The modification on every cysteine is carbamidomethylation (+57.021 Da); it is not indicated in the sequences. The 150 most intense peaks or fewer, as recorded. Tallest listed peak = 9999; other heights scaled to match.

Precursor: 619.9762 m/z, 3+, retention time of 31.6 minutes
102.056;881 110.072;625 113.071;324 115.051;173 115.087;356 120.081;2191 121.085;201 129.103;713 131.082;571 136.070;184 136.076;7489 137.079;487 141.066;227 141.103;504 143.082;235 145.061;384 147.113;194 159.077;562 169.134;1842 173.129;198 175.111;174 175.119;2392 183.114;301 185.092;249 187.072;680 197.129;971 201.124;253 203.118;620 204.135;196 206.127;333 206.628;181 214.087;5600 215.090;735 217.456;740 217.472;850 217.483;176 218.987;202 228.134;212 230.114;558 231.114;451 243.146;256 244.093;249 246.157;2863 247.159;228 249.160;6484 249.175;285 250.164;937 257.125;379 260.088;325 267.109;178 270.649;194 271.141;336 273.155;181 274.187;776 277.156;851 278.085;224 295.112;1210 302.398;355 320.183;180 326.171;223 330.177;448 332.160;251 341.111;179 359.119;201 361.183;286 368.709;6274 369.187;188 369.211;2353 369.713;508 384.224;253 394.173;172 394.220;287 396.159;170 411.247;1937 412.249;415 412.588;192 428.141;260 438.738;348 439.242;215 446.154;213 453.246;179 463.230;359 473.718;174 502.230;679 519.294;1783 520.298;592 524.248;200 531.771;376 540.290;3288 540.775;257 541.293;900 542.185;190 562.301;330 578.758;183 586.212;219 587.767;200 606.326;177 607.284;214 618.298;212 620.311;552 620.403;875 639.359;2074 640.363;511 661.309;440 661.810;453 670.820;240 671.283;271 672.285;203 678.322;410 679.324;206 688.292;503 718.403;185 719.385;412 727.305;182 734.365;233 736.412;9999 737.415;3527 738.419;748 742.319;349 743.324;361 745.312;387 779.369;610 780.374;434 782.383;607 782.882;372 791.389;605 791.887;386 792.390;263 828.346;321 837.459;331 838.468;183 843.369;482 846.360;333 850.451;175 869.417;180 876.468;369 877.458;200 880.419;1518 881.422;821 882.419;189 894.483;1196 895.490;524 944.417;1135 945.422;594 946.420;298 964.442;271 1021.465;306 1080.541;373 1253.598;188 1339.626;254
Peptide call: YLK(gg)SGDGEGTPVEHVR (prob. 0.99)
Mass error: +2.7 ppm
Share of listed intensity explained: 66%
Cleavages seen: 12 of 15
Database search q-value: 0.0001
Protein match: Cytoplasmic FMR1-interacting protein 1 (CYFIP1, Q7L576)
Position in protein: 1225-1240
Protein's organism: Homo sapiens
Observed mass: 1856.907 Da
Order not fixed by the main ion series: Y1-L2, G5-D6, G7-E8
Fragment assignments: 175.119 [y1+ +R] | 274.187 [y2+ +V] | 411.247 [y3+ +H] | 206.127 [y3++] | 540.290 [y4+ +E] | 270.649 [y4++] | 639.359 [y5+ +V] | 320.183 [y5++] | 736.412 [y6+ +P] | 368.709 [y6++] | 837.459 [y7+ +T] | 894.483 [y8+ +G] | 1080.541 [y10+ +GE] | 540.775 [y10++] | 1339.626 [y13+ +SGD] | 791.389 [y14++ +K(gg)] | 277.156 [b2+ +YL] | 519.294 [b3+ +K(gg)] | 606.326 [b4+ +S] | 964.442 [b8+] | 1021.465 [b9+ +G] | 394.220 [y3-NH3+] | 718.403 [y6-H2O+] | 719.385 [y6-NH3+] | 876.468 [y8-H2O+] | 877.458 [y8-NH3+] | 438.738 [y8-H2O++] | 531.771 [y10-H2O++] | 661.309 [y13-H2O++] | 661.810 [y13-NH3++] | 782.383 [y14-H2O++] | 473.718 [b8-H2O++] | 502.230 [b9-H2O++] | 249.160 [a2+] | 131.082 [internal-GT-CO] | 141.066 [internal-GT-H2O] | 145.061 [internal-SG] | 159.077 [internal-GT] | 169.134 [internal-PV-CO] | 187.072 [internal-GE] | 197.129 [internal-PV] | 244.093 [internal-GEG] | 260.088 [internal-SGD] | 267.109 [internal-EH] | 326.171 [internal-PVE] | 330.177 [internal-K(gg)S] | 359.119 [internal-GDGE] | 463.230 [internal-PVEH] | 562.301 [internal-PVEHV] | 102.056 [imm E] | 110.072 [imm H] | 136.076 [imm Y] | 137.079 [imm Y isotope] | 206.628 [y3++ isotope] | 250.164 [a2+ isotope] | 369.211 [y6++ isotope] | 369.713 [y6++ 2nd isotope] | 412.249 [y3+ isotope] | 439.242 [y8-H2O++ isotope] | 520.298 [b3+ isotope] | 541.293 [y4+ isotope] | 640.363 [y5+ isotope] | 737.415 [y6+ isotope] | 738.419 [y6+ 2nd isotope] | 782.882 [y14-H2O++ isotope] | 791.887 [y14++ isotope] | 792.390 [y14++ 2nd isotope] | 838.468 [y7+ isotope] | 895.490 [y8+ isotope]
Looks chimeric with: FM(ox)TTAM(ox)YDAR (2+), giving 246.157 [y2+] | 295.112 [b2+] | 361.183 [y3+] | 396.159 [b3+] | 524.248 [y4+] | 671.283 [y5+] | 742.319 [y6+] | 843.369 [y7+] | 944.417 [y8+]

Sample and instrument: The sample was prepared from Homo sapiens. Proteins were digested with trypsin. How were the spectra acquired? On Q Exactive, using HCD.